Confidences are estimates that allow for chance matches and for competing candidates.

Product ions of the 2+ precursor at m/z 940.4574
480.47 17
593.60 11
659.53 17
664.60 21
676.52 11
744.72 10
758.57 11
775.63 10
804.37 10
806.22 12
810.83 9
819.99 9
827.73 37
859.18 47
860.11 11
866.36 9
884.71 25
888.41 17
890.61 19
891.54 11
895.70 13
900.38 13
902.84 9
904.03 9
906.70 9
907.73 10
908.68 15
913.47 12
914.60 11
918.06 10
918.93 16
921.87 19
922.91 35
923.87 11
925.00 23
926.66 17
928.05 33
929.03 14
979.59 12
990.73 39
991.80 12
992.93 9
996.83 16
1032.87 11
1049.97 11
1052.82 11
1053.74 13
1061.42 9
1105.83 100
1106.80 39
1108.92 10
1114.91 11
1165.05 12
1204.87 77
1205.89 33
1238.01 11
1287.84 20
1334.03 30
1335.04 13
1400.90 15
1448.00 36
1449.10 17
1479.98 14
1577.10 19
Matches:
  FGVENEVDYYALSFVK	almost certain
Modified residues: none
Formula: C89H126N18O27
Monoisotopic mass: 1878.9040 Da
Precursor mass error: -2.0 ppm
Fragment matches:
y4: 480.47
y5: 593.60
b6-NH3: 659.53
y6: 664.60
b6: 676.52
b7-NH3: 758.57
b7: 775.63
y7: 827.73
b8: 890.61
b8+i: 891.54
y8: 990.73
y8+i: 991.80
b9: 1053.74
y9: 1105.83
y9+i: 1106.80
y10: 1204.87
y10+i: 1205.89
b11: 1287.84
y11: 1334.03
y11+i: 1335.04
b12: 1400.90
y12: 1448.00
y12+i: 1449.10
y13: 1577.10

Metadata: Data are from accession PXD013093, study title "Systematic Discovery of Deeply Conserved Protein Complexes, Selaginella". Derived from Selaginella moellendorffii. The protease here was trypsin. Which instrument? Orbitrap Fusion Lumos. Fragments were measured at unit resolution, so match them within 0.5 m/z.